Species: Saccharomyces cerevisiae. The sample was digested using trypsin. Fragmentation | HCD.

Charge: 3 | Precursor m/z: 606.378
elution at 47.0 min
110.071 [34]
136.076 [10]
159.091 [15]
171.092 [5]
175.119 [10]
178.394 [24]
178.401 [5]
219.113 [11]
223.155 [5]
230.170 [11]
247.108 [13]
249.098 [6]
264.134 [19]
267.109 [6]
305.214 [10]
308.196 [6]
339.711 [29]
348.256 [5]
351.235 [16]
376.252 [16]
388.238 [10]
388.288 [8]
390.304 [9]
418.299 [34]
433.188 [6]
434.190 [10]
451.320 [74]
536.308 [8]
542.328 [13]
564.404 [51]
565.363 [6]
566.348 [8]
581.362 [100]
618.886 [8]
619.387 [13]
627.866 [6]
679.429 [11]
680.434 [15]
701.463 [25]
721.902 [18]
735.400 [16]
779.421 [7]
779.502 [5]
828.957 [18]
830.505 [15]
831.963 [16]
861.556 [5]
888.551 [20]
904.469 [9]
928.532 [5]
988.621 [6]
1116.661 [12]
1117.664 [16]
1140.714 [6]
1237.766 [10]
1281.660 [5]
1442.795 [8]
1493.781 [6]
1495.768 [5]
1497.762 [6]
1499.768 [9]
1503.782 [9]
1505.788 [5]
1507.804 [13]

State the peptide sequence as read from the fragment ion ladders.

The precursor appears at m/z 606.378 with charge 3+; its neutral mass is 1816.112 Da.

y ladder from the C-terminus, baseline water + proton = 19.018:
y1 451.320: +432.302 = K(+304.21)
y2 564.404: +113.084 = L/I
y3 701.463: +137.059 = H
y4 830.505: +129.042 = E
What remains between the final y ion and the whole peptide (MH+)? 986.61 = an unassigned stretch

b ions: N-terminus first, starting mass one proton (1.007):
b1 418.299: +417.292 = L/I with the terminal +304.21
b2 581.362: +163.063 = Y
b ion 888.551: +307.189 = an unassigned stretch
b ion 1116.661: +228.110 = a gap (could be D + L/I, or E + V, or M + P, in either order)
Gap between the last b ion and the whole peptide (MH+, less water): 682.45 = an unassigned stretch

Across the two ladders, b 888.551 to the complement of y 830.505: 99.07 = V

Result: [+304.2071]-LY<307.189>VEHLK[+304.2071], incomplete where a mass is shown. L = Leu or Ile.

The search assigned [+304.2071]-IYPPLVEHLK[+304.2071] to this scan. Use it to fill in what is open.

307.189 = PPL (calculated 307.190)
Whole peptide: calculated 1816.111 Da, measured 1816.112.

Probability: 0.99
What each peak is: 451.320 = y1, 564.404 = y2, 701.463 = y3, 351.235 = y3 2+, 830.505 = y4, 618.886 = y8 2+, 418.299 = b1, 581.362 = b2, 888.551 = b5, 1116.661 = b7, 390.304 = a1, 249.098 = EH-H2O internal, 267.109 = EH internal, 308.196 = PPL internal, 536.308 = PPLVE internal, 110.071 = imm. H, 136.076 = imm. Y, 305.214 = cleaved tag, 1117.664 = b7 iso1